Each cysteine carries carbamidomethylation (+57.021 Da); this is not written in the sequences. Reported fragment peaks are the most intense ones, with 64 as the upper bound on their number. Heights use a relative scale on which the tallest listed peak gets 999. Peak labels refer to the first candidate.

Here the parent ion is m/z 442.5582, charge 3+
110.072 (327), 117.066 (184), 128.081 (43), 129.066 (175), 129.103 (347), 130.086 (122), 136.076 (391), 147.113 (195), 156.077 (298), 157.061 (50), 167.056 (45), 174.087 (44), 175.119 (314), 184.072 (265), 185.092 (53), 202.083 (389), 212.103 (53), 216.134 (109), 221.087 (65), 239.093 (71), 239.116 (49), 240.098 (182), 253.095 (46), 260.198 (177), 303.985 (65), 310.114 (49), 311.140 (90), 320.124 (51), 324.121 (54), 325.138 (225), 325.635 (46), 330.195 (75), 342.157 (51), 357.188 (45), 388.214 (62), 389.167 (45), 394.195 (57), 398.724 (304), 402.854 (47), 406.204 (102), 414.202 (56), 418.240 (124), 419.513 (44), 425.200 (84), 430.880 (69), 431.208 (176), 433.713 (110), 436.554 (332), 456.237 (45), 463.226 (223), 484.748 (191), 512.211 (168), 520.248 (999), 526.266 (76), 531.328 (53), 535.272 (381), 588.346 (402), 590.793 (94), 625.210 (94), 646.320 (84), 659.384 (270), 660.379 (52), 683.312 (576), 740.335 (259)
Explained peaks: [(175.119, "y1 +R"), (418.240, "y3 +KD"), (531.328, "y4 +I"), (588.346, "y5 +G"), (659.384, "y6 +A"), (330.195, "y6^2"), (398.724, "y7^2 +H"), (456.237, "y8^2 +D"), (484.748, "y9^2 +G"), (535.272, "y10^2 +T"), (526.266, "y10-H2O^2"), (590.793, "y11-NH3^2"), (239.116, "b2-H2O"), (240.098, "b2-NH3"), (512.211, "b5-H2O"), (325.138, "b6-H2O^2"), (389.167, "b8-H2O^2"), (436.554, "p-H2O^3"), (310.114, "internal-GDH"), (110.072, "immonium H")]
Putative peptide: QQTGDHAGIKDR [99%]
Chemical formula: C53H88N20O20; Monoisotopic mass: 1324.6484 Da; Mass error: +3.3 ppm; Matched intensity: 36%; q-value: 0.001; Protein match: Stimulator of interferon genes protein (STING1, Q86WV6); Protein positions: 227-238; Peptide ends: one end was not made by the enzyme

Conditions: The sample analysed here came from Homo sapiens. Enzyme: trypsin. Tandem mass spectra were obtained on Q Exactive by means of HCD fragmentation.